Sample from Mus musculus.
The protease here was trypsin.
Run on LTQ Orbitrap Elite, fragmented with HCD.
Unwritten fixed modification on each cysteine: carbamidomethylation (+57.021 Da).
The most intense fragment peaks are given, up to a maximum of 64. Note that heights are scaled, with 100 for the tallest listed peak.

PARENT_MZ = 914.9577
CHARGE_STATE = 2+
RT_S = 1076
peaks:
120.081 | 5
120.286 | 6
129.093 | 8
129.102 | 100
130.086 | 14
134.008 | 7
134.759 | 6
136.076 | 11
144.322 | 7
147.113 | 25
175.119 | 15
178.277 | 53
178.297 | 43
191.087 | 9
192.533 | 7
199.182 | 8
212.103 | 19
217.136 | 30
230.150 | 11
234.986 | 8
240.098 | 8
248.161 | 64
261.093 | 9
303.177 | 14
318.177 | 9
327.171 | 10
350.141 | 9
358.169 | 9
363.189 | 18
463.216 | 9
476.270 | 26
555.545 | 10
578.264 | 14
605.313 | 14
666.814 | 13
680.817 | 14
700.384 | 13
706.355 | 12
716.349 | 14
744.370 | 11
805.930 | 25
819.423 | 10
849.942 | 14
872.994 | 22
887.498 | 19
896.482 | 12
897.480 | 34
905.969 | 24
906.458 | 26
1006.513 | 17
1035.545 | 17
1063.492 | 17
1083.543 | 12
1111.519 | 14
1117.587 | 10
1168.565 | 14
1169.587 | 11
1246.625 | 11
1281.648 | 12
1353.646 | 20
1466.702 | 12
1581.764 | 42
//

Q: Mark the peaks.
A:
147.113: y1 +K
248.161: y2 +T
363.189: y3 +D
476.270: y4 +L
605.313: y5 +E
700.384: y12++
805.930: y14++ +PN
1111.519: b10
1353.646: b12 +LE
1581.764: b14 +LD
129.102: y1-H2O
130.086: y1-NH3
230.150: y2-H2O
191.087: a2
905.969: p-H2O++
906.458: p-NH3++

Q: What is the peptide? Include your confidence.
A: MSPNPDREAILELDTK, very high